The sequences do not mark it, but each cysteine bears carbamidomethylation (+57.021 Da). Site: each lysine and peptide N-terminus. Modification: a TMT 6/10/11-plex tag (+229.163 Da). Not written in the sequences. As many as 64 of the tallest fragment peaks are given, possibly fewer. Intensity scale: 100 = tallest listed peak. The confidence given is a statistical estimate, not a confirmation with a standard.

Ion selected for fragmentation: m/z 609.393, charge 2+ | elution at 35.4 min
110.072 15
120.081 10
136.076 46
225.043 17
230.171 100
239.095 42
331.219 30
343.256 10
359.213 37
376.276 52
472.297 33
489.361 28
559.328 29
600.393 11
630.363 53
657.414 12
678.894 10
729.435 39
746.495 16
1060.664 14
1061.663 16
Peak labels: y1 +K = 376.276, y2 +I = 489.361, y5 +SAV = 746.495, b1 +E = 359.213, b2 +L = 472.297, b3 +S = 559.328, b4 +A = 630.363, b5 +V = 729.435, a1 = 331.219, parent-18^2 = 600.393, intact tag = 230.171
Shortlist:
* ELSAVIK (high)
Formula: C50[13C]8H102N10[15N]2O15
Calculated monoisotopic mass: 1216.7797 Da
Bonds covered: 6 of 6
Precursor neutral mass: 1216.771 Da
Order not fixed by the main ion series: none

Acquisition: The biological source of the sample is Danio rerio. Conditions of this sample: material: liver; time: 21 days exposure. Enzyme: trypsin. The experiment used Q Exactive as its mass spectrometer.